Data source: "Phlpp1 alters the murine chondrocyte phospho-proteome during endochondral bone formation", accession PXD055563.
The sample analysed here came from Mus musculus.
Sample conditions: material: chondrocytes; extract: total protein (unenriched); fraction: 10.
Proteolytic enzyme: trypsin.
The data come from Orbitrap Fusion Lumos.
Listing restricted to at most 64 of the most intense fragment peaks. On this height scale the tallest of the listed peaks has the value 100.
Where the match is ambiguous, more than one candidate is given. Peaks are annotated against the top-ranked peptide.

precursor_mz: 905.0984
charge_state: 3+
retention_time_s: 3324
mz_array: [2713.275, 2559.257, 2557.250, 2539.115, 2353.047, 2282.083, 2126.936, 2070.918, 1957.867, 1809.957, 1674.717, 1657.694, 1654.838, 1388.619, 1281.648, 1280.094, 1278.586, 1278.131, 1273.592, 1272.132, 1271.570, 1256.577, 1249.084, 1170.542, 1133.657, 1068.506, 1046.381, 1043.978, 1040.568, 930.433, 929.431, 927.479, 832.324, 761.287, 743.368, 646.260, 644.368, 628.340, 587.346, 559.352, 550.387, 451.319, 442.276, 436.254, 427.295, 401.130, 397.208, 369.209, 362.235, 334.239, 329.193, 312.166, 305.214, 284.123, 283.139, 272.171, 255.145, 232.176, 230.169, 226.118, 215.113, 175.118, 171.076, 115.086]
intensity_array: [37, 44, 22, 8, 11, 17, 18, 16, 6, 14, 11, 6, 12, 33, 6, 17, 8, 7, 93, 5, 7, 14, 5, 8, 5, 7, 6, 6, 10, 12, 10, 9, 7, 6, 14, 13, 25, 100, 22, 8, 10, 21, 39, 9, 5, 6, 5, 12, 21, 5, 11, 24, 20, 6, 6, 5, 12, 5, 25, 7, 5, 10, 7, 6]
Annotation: internal GP[Oxidation] = 171.076; y1 = 175.118; internal PQ = 226.118; y2-NH3 = 255.145; y2 = 272.171; internal PQG = 283.139; internal GP[Oxidation]P[Oxidation] = 284.123; intact tag = 305.214; y3-NH3 = 312.166; y3 = 329.193; a1 = 334.239; b1 = 362.235; internal P[Oxidation]P[Oxidation]GL = 397.208; internal P[Oxidation]GDD = 401.130; y4 = 442.276; a3 = 559.352; b3 = 587.346; y6 = 628.340; b4 = 644.368; y7 = 743.368; b7 = 927.479; y9 = 929.431; y9 13C = 930.433; b8 = 1040.568; y10-NH3 = 1068.506; y12-NH3 = 1256.577; y12 = 1273.592; y13 = 1388.619; y21 = 2126.936; prec = 2713.275
Sequence: [TMTpro]-GPQGP[Oxidation]P[Oxidation]GLP[Oxidation]GDDGMRGEDGEIGPR (favoured, 75%)
Precursor neutral mass: 2712.273 Da